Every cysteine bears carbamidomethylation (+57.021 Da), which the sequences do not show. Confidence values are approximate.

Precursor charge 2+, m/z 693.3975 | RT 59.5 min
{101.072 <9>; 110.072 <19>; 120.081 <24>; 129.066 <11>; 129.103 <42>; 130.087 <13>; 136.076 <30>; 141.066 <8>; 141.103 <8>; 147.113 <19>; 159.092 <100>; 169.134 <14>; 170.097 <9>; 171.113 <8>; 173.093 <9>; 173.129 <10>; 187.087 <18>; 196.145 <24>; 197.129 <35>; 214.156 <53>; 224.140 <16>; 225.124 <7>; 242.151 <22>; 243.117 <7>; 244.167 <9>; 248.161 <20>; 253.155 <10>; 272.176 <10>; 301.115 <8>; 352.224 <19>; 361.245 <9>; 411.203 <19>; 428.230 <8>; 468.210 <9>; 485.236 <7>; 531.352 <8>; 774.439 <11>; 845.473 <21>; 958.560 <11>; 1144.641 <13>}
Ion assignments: 147.11 [y1 +K] | 248.16 [y2 +T] | 361.25 [y3 +I] | 531.35 [y5 +GL] | 774.44 [y7 +NE] | 845.47 [y8 +A] | 958.56 [y9 +L] | 1144.64 [y10 +W] | 242.15 [b2 +QL] | 428.23 [b3 +W] | 129.10 [y1-H2O] | 130.09 [y1-NH3] | 224.14 [b2-H2O] | 225.12 [b2-NH3] | 411.20 [b3-NH3] | 101.07 [a1] | 214.16 [a2] | 171.11 [int. GL] | 301.12 [int. NEG] | 159.09 [imm(W)]
Best hit: QLWLANEGLITK
Match probability: 0.99
Could also be: none found
Molecular formula: C64H104N16O18; Error: +6.5 ppm; Explained intensity: 59%; Cleavages seen: 8 of 11; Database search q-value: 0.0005; Specificity: one end was not made by the enzyme; Order not fixed by the main ion series: Q1-L2, N6-E7, G8-L9

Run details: Species sampled: Equus caballus. Sample conditions: material: synovial fluid; extract: ProteoMiner depleted. Protease used: trypsin. The instrument was Q Exactive.